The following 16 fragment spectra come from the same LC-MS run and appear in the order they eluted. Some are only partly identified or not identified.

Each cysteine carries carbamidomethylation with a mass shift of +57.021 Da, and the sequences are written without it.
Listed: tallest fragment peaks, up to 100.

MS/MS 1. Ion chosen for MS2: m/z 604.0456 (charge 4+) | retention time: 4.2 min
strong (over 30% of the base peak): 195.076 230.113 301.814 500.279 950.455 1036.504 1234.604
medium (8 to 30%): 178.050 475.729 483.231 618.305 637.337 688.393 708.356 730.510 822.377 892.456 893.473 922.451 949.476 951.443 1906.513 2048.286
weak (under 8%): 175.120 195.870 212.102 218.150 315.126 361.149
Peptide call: TQPNDRPQNQPTSGPSAHPGQAK (confidence 90%)
Fragment matches: 212.102: b2-18; 218.150: y2; 230.113: b2; 500.279: y5; 637.337: y6; 892.456: y9; 949.476: y10; 1036.504: y11; 1234.604: y13

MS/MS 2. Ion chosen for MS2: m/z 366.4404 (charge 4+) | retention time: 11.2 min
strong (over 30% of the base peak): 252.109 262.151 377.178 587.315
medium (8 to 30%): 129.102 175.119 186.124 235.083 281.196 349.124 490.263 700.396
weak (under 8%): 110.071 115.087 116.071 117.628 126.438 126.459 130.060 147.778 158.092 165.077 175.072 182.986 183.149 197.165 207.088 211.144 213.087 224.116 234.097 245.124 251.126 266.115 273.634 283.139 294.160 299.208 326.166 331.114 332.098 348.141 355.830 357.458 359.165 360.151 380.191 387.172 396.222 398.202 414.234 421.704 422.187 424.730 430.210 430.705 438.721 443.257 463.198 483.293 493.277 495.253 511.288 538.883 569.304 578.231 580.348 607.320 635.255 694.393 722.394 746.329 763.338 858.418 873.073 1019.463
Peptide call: NHNPDGKLPLDSR (confidence 98%)
Fragment matches: 110.071: imm(H); 158.092: y1-17; 175.119: y1; 183.149: int(LP-28); 186.124: int(GK); 211.144: int(LP); 213.087: int(PD); 224.116: a2; 234.097: b2-18; 235.083: b2-17; 245.124: y2-17; 252.109: b2; 262.151: y2; 294.160: y5^2+; 299.208: int(GKL); 348.141: b3-18; 349.124: b3-17; 359.165: y3-18; 360.151: y3-17; 377.178: y3; 398.202: int(PDGK); 414.234: int(DGKL); 430.210: b12^3+; 438.721: b8^2+; 443.257: y8^2+; 463.198: b4; 490.263: y4; 511.288: int(PDGKL); 569.304: y5-18; 578.231: b5; 587.315: y5; 635.255: b6; 700.396: y6; 746.329: b7-17; 763.338: b7; 858.418: b8-18

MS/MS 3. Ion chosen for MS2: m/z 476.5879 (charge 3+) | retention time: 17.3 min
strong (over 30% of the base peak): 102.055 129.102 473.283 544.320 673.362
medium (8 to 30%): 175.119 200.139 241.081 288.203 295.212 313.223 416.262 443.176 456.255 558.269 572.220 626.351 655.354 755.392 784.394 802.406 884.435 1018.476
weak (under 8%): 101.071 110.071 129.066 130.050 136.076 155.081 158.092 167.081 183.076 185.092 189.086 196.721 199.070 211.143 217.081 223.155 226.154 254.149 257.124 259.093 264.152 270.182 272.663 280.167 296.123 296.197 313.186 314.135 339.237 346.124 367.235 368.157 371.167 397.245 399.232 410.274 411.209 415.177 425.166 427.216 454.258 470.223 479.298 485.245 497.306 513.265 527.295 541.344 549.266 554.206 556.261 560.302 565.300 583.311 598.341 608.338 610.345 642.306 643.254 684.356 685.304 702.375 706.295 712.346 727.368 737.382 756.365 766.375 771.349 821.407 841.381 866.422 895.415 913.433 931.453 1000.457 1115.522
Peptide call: AKIPSEEEAGQIR (confidence 98%)
Fragment matches: 101.071: imm(Q); 102.055: imm(E); 129.066: int(AG); 158.092: y1-17; 167.081: int(PS-18); 175.119: y1; 185.092: int(PS); 189.086: int(SE-28); 199.070: int(SE-18); 200.139: b2; 211.143: int(IP); 217.081: int(SE); 241.081: int(EE-18); 257.124: int(AGQ); 259.093: int(EE); 264.152: y5-17^2+; 272.663: y5^2+; 288.203: y2; 295.212: b3-18; 296.123: int(PSE-18); 296.197: b3-17; 313.223: b3; 314.135: int(PSE); 339.237: int(KIP); 346.124: int(SEE); 399.232: y3-17; 410.274: b4; 416.262: y3; 427.216: int(IPSE); 443.176: int(PSEE); 456.255: y4-17; 473.283: y4; 479.298: b5-18; 497.306: b5; 527.295: y5-17; 544.320: y5; 549.266: y10-18^2+; 558.269: y10^2+; 572.220: int(PSEEE); 608.338: b6-18; 626.351: b6; 643.254: int(PSEEEA); 655.354: y6-18; 673.362: y6; 737.382: b7-18; 755.392: b7; 784.394: y7-18; 802.406: y7; 866.422: b8-18; 884.435: b8; 913.433: y8-18; 931.453: y8; 1018.476: y9; 1115.522: y10

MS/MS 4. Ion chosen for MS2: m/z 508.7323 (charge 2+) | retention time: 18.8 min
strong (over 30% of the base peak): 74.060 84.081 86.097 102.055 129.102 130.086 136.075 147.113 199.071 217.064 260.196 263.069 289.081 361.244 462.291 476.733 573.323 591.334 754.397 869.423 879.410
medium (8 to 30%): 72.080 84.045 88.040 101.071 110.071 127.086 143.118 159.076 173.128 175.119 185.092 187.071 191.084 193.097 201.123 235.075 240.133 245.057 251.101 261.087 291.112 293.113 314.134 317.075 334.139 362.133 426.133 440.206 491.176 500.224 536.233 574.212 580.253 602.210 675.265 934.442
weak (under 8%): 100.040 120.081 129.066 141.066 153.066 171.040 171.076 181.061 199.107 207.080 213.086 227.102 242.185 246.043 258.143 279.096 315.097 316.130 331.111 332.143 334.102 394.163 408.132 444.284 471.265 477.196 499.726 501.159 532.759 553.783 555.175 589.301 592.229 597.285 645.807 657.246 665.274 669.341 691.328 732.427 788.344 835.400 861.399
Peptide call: M[Oxidation]DYETTLK (confidence 99%)
Fragment matches: 74.060: imm(T); 84.045: imm(E-18); 84.081: imm(K-17); 86.097: imm(L/I); 88.040: imm(D); 102.055: imm(E); 129.102: y1-18; 130.086: y1-17; 136.075: imm(Y); 147.113: y1; 199.071: b2-64; 235.075: a2; 242.185: y2-18; 245.057: b2-18; 251.101: int(DY-28); 260.196: y2; 263.069: b2; 279.096: int(DY); 293.113: int(YE); 314.134: int(ETT-18); 332.143: int(ETT); 361.244: y3; 362.133: b3-64; 394.163: int(YET); 426.133: b3; 444.284: y4-18; 462.291: y4; 476.733: parent-64^2+; 491.176: b4-64; 499.726: parent-18^2+; 500.224: parent-17^2+; 555.175: b4; 573.323: y5-18; 591.334: y5; 754.397: y6; 869.423: y7

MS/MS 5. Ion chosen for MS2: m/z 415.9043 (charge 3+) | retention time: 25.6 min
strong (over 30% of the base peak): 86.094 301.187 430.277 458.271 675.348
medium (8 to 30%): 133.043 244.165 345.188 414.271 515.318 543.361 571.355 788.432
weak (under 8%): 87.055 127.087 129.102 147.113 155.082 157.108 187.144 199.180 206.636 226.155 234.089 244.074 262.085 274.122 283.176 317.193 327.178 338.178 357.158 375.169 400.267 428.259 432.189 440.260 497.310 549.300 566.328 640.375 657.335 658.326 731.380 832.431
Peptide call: RTSIICTIGPK (confidence 99%)
Fragment matches: 127.087: int(GP-28); 129.102: y1-18; 133.043: imm(C(cam)); 147.113: y1; 155.082: int(GP); 226.155: y2-18; 234.089: int(CT-28); 244.074: int(CT-18); 244.165: y2; 262.085: int(CT); 274.122: int(IC); 283.176: y3-18; 301.187: y3; 317.193: a3; 327.178: b3-18; 338.178: y6^2+; 345.188: b3; 357.158: int(ICT-18); 375.169: int(ICT); 414.271: y4; 430.277: a4; 432.189: int(CTIG); 440.260: b4-18; 458.271: b4; 497.310: y5-18; 515.318: y5; 543.361: a5; 571.355: b5; 657.335: y6-18; 658.326: y6-17; 675.348: y6; 731.380: b6; 788.432: y7; 832.431: b7

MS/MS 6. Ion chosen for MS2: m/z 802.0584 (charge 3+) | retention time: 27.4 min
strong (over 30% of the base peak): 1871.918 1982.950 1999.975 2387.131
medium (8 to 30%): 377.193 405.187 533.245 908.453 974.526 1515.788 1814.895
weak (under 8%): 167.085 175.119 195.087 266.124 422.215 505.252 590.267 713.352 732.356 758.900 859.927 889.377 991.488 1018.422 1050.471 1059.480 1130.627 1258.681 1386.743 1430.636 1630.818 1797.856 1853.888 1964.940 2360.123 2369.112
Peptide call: [Gln->pyro-Glu]-QVGHQGPSDEQQRPGSSISGTIR (confidence 90%)
Fragment matches: 175.119: y1; 195.087: int(GH); 266.124: int(HQ); 377.193: a4; 405.187: b4; 422.215: int(VGHQ); 505.252: a5; 533.245: b5; 590.267: b6; 889.377: b9; 974.526: y10; 991.488: y19-18^2+; 1018.422: b10; 1050.471: b21-17^2+; 1130.627: y11; 1258.681: y12; 1386.743: y13; 1430.636: b13; 1515.788: y14; 1630.818: y15; 1797.856: y17-17; 1814.895: y17; 1871.918: y18; 1982.950: y19-17; 1999.975: y19

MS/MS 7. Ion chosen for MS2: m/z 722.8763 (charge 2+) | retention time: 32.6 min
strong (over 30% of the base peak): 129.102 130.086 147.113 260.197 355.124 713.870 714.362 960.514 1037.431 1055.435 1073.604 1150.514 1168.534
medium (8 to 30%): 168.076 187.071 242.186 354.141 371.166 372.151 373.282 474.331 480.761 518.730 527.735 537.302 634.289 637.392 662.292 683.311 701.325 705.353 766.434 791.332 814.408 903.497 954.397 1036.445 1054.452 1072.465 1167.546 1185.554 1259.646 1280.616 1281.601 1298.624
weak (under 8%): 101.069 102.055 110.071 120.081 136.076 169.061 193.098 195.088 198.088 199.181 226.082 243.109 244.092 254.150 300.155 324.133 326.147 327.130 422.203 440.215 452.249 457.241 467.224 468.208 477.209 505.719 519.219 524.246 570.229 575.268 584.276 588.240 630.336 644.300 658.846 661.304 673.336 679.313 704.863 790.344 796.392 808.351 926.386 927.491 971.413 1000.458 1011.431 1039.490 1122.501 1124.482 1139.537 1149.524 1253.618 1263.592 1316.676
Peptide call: QGGEIGHEYTLIK (confidence 99%)
Fragment matches: 101.069: a1; 102.055: imm(E); 110.071: imm(H); 129.102: y1-18; 130.086: y1-17; 136.076: imm(Y); 147.113: y1; 168.076: b2-18; 169.061: b2-17; 187.071: int(GE); 195.088: int(GH); 226.082: b3-17; 242.186: y2-18; 243.109: b3; 244.092: int(GGE); 260.197: y2; 300.155: int(GEI); 324.133: int(GHE); 354.141: b4-18; 355.124: b4-17; 372.151: b4; 373.282: y3; 452.249: y7^2+; 467.224: b5-18; 468.208: b5-17; 474.331: y4; 477.209: b9-18^2+; 480.761: y8^2+; 524.246: b6-18; 527.735: b10-18^2+; 537.302: y9^2+; 584.276: b11-18^2+; 630.336: y11^2+; 637.392: y5; 658.846: y12^2+; 661.304: b7-18; 662.292: b7-17; 679.313: b7; 713.870: parent-18^2+; 714.362: parent-17^2+; 766.434: y6; 790.344: b8-18; 791.332: b8-17; 808.351: b8; 903.497: y7; 954.397: b9-17; 960.514: y8; 971.413: b9; 1054.452: b10-18; 1055.435: b10-17; 1072.465: b10; 1073.604: y9; 1167.546: b11-18; 1168.534: b11-17; 1185.554: b11; 1259.646: y11; 1280.616: b12-18; 1281.601: b12-17; 1298.624: b12; 1316.676: y12

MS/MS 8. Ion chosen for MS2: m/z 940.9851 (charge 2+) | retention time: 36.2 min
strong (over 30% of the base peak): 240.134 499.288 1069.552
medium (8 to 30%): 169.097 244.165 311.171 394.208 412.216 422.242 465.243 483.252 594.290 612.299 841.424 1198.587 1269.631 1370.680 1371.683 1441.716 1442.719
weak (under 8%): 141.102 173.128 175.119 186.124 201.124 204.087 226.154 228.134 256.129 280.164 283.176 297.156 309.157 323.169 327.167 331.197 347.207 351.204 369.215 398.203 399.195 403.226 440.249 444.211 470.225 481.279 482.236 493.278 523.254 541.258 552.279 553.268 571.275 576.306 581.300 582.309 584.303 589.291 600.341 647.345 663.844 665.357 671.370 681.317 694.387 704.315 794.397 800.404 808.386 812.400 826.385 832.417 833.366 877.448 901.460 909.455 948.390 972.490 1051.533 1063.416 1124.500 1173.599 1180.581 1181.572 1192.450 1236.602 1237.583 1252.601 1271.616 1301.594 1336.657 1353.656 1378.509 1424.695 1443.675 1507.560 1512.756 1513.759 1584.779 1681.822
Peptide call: SIPAAATAEPATEATPASPK (confidence 99%)
Fragment matches: 141.102: int(PA-28); 169.097: int(PA); 173.128: a2; 201.124: b2; 226.154: y2-18; 240.134: int(PAA); 244.165: y2; 256.129: int(PAS); 280.164: b3-18; 311.171: int(PAAA); 331.197: y3; 351.204: b4-18; 369.215: b4; 412.216: int(PAAAT); 422.242: b5-18; 440.249: b5; 470.225: int(PATEA); 481.279: y5-18; 483.252: int(PAAATA); 493.278: b6-18; 499.288: y5; 571.275: int(PATEAT); 600.341: y6; 665.357: b8-18; 671.370: y7; 794.397: b9-18; 800.404: y8; 812.400: b9; 832.417: y18-17^2+; 901.460: y9; 909.455: b10; 972.490: y10; 1051.533: y11-18; 1069.552: y11; 1180.581: y12-18; 1181.572: y12-17; 1198.587: y12; 1252.601: y13-17; 1269.631: y13; 1353.656: y14-17; 1370.680: y14; 1371.683: y14 13C; 1424.695: y15-17; 1441.716: y15; 1442.719: y15 13C; 1512.756: y16; 1513.759: y16 13C

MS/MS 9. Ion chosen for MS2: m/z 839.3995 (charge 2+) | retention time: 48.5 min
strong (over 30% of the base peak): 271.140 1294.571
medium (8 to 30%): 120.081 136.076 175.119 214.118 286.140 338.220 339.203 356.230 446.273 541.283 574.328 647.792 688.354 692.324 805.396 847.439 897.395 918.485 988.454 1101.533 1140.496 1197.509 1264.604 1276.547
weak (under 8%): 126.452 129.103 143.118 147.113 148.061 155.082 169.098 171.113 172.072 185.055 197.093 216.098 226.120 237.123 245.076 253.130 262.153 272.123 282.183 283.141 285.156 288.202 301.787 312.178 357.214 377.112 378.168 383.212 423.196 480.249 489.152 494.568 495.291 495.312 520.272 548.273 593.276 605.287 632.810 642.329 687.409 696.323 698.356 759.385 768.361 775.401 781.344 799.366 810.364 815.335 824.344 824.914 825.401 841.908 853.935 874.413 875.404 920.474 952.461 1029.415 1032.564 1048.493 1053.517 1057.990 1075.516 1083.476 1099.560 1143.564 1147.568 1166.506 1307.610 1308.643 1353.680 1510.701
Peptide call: VNGLPGGWSNTDMTTK (confidence 99%)
Fragment matches: 129.103: y1-18; 147.113: y1; 197.093: b2-17; 214.118: b2; 253.130: b3-18; 271.140: b3; 285.156: int(NGL); 480.249: y4; 647.792: y12^2+; 696.323: y6; 781.344: y15-17^2+; 810.364: y7; 897.395: y8; 1083.476: y9; 1140.496: y10; 1197.509: y11; 1276.547: y12-18; 1294.571: y12
Probable second peptide in the scan: GVNKENYGSSATCDIACLQAISR (3+), giving 175.119: y1; 262.153: y2; 446.273: y4; 574.328: y5; 847.439: y7; 918.485: y8

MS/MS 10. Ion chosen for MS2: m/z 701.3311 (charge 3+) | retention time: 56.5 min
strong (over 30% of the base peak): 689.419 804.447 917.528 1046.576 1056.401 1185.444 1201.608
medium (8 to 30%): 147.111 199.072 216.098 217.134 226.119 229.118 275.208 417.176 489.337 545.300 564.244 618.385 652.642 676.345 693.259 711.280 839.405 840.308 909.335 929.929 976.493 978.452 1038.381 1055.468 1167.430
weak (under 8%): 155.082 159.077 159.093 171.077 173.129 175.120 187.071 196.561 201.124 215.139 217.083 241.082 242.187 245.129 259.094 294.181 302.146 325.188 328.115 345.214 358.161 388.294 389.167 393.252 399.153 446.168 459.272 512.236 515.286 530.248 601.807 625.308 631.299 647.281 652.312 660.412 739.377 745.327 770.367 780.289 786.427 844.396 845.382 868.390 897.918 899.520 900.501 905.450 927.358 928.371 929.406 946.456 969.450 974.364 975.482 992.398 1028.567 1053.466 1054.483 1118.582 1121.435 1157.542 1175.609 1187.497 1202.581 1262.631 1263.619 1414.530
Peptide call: FPGFDM[Oxidation]ESEELDAETLKK (confidence 90%)
Fragment matches: 147.111: y1; 155.082: int(PG); 159.077: int(DA-28); 187.071: int(DA); 199.072: int(ES-18); 201.124: int(LD-28); 215.139: int(TL); 217.083: int(ES); 217.134: a2; 229.118: int(LD); 241.082: int(EE-18); 242.187: int(LK); 245.129: b2; 259.094: int(EE); 275.208: y2; 302.146: b3; 345.214: y6^2+; 358.161: int(ELD); 388.294: y3; 417.176: int(PGFD); 459.272: y8^2+; 489.337: y4; 515.286: y9-17^2+; 564.244: b5; 618.385: y5; 647.281: b6-64; 689.419: y6; 693.259: b6-18; 711.280: b6; 786.427: y7-18; 804.447: y7; 840.308: b7; 899.520: y8-18; 900.501: y8-17; 909.335: b8-18; 917.528: y8; 927.358: b8; 969.450: y17-17^2+; 978.452: b17^2+; 992.398: b9-64; 1028.567: y9-18; 1038.381: b9-18; 1046.576: y9; 1056.401: b9; 1167.430: b10-18; 1175.609: y10; 1185.444: b10; 1262.631: y11

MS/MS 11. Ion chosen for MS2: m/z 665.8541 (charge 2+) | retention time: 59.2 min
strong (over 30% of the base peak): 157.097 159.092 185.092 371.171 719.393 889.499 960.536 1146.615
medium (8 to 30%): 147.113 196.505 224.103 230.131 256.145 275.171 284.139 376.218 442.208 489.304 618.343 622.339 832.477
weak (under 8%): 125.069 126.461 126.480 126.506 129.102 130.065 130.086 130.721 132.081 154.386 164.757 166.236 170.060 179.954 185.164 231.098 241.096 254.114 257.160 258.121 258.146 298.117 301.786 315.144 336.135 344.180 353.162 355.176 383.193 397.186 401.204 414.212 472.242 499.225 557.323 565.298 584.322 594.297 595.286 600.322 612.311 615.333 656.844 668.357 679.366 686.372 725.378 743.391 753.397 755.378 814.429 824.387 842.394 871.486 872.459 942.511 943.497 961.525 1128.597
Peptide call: SPWAGLTELTQK (confidence 99%)
Fragment matches: 129.102: y1-18; 130.086: y1-17; 147.113: y1; 157.097: a2; 159.092: imm(W); 185.092: b2; 230.131: int(WA-28); 231.098: int(TE); 256.145: int(PW-28); 257.160: y2-18; 258.121: int(WA); 258.146: y2-17; 275.171: y2; 284.139: int(PW); 315.144: int(WAG); 344.180: int(LTE); 353.162: b3-18; 355.176: int(PWA); 371.171: b3; 376.218: y3; 401.204: int(GLTE); 414.212: a4; 442.208: b4; 472.242: int(ELTQ); 489.304: y4; 499.225: b5; 565.298: y10-17^2+; 584.322: a6; 594.297: b6-18; 612.311: b6; 618.343: y5; 622.339: y11^2+; 656.844: parent-18^2+; 719.393: y6; 824.387: b8-18; 832.477: y7; 871.486: y8-18; 889.499: y8; 960.536: y9; 1128.597: y10-18; 1146.615: y10

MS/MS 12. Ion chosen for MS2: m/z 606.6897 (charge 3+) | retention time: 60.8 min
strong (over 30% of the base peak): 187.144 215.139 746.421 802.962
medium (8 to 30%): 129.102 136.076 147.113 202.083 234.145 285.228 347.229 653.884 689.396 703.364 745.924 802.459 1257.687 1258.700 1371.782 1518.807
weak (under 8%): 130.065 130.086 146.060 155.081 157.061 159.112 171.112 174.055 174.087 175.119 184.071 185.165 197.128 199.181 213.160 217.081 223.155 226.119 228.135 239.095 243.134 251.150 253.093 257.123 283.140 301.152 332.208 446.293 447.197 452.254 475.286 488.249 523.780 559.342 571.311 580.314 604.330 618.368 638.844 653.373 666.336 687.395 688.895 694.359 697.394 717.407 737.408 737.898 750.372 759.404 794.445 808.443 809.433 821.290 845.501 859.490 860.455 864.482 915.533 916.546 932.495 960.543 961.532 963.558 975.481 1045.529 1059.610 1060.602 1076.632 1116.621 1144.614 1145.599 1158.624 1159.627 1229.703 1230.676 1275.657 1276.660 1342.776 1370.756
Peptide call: TLLNAAYRPSLTAVLSK (confidence 99%)
Fragment matches: 129.102: y1-18; 130.086: y1-17; 136.076: imm(Y); 147.113: y1; 187.144: a2; 197.128: b2-18; 215.139: b2; 234.145: y2; 257.123: int(NAA); 347.229: y3; 446.293: y4; 452.254: b8^2+; 653.373: y12^2+; 688.895: y13^2+; 737.408: y14-17^2+; 745.924: y14^2+; 802.459: y15^2+; 915.533: y9

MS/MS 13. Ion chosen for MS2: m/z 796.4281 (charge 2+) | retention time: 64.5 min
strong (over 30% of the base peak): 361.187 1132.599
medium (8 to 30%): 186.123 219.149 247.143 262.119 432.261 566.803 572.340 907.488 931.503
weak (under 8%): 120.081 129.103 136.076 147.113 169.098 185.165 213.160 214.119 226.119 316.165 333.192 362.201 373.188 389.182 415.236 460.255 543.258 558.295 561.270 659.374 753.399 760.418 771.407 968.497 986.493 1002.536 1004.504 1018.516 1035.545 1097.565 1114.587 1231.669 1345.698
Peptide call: VFNVPQFTSPISQK (confidence 99%)
Fragment matches: 120.081: imm(F); 129.103: y1-18; 147.113: y1; 186.123: int(NV-28); 214.119: int(NV); 219.149: a2; 226.119: int(PQ); 247.143: b2; 262.119: int(FN); 333.192: a3; 361.187: b3; 362.201: y3; 373.188: int(PQF); 432.261: a4; 460.255: b4; 558.295: y10-17^2+; 561.270: int(PQFTS); 566.803: y10^2+; 572.340: y5; 659.374: y6; 760.418: y7; 907.488: y8; 1018.516: y9-17; 1035.545: y9; 1114.587: y10-18; 1132.599: y10; 1231.669: y11; 1345.698: y12

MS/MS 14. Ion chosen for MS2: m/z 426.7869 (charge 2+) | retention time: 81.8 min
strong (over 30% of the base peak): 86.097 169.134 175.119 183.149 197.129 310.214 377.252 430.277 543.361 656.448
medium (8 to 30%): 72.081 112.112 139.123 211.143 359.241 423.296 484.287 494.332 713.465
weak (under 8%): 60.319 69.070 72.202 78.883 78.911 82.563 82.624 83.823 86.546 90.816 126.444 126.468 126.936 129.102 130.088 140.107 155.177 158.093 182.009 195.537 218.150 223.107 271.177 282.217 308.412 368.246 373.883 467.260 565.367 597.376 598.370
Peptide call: VPLALALR (confidence 75%)
Fragment matches: 72.081: imm(V); 86.097: imm(L/I); 158.093: y1-17; 169.134: a2; 175.119: y1; 183.149: int(PL-28); 197.129: b2; 211.143: int(PL); 271.177: y2-17; 282.217: a3; 310.214: b3; 359.241: y3; 377.252: y7^2+; 494.332: b5; 543.361: y5; 565.367: b6; 656.448: y6

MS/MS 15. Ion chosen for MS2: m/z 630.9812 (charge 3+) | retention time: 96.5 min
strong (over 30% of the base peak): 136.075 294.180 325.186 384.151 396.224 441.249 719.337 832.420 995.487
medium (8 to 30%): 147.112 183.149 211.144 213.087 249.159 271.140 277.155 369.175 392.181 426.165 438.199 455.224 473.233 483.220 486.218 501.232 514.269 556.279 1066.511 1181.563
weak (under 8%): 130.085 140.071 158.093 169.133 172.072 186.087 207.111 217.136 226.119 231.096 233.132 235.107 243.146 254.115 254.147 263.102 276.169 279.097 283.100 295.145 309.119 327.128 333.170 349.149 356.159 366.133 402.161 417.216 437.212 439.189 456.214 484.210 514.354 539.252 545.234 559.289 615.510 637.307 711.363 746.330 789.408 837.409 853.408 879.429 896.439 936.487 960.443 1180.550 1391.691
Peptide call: ETNGVPLNAYIYDFFK (confidence 99%)
Fragment matches: 130.085: y1-17; 136.075: imm(Y); 147.112: y1; 158.093: int(NA-28); 172.072: int(NG); 183.149: int(PL-28); 186.087: int(NA); 207.111: int(AY-28); 211.144: int(PL); 213.087: b2-18; 231.096: b2; 235.107: int(AY); 254.147: int(GVP); 263.102: int(DF); 271.140: int(NGV); 276.169: y2-18; 277.155: y2-17; 279.097: int(YD); 294.180: y2; 295.145: int(FF); 325.186: int(PLN); 327.128: b3-18; 349.149: int(NAY); 384.151: b4-18; 392.181: int(IYD); 396.224: int(PLNA); 402.161: b4; 426.165: int(YDF); 441.249: y3; 473.233: a5; 483.220: b5-18; 484.210: b5-17; 501.232: b5; 539.252: y4-17; 556.279: y4; 559.289: int(PLNAY); 711.363: b7; 719.337: y5; 832.420: y6; 879.429: b9-17; 896.439: b9; 995.487: y7; 1066.511: y8; 1180.550: y9

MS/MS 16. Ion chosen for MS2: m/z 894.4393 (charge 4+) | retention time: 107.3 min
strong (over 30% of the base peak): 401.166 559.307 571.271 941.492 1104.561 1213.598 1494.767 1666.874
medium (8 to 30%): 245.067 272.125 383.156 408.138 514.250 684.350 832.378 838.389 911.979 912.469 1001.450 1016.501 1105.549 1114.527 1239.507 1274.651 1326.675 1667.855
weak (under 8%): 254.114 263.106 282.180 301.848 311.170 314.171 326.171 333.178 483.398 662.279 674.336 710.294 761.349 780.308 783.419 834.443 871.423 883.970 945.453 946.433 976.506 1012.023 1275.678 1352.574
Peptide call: DEYPFGASSDVALAEAEGVTAPAIVLYKDFDEGK (confidence 90%)
Fragment matches: 254.114: int(AEA-18); 272.125: int(AEA); 282.180: int(PAI); 314.171: int(LAE); 333.178: y3; 401.166: int(AEAE); 408.138: b3; 710.294: y6; 780.308: b7; 783.419: y14^2+; 838.389: y7; 911.979: y17^2+; 976.506: y18^2+; 1001.450: y8; 1012.023: y19^2+; 1114.527: y9; 1213.598: y10; 1239.507: b12; 1326.675: y11; 1352.574: b13; 1494.767: y13; 1666.874: y15

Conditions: The sample comes from Sordaria macrospora. Mycelium ground in liquid nitrogen, buffer extraction, ethanol precipitation, trypsin or GluC digestion; fractionated peptides on Ultimate 3000 nanoLC with Q Exactive HF, or unfractionated on Orbitrap Fusion Lumos for label-free quantification and PRM; PEAKS searches. Conditions of this sample: strain: R19027 (wild type); genotype: wild type; genome: PRJNA391581; material: mycelium; time: 7 days; medium: BMM liquid medium; method: trypsin digestion, pH 8. Digestion: trypsin.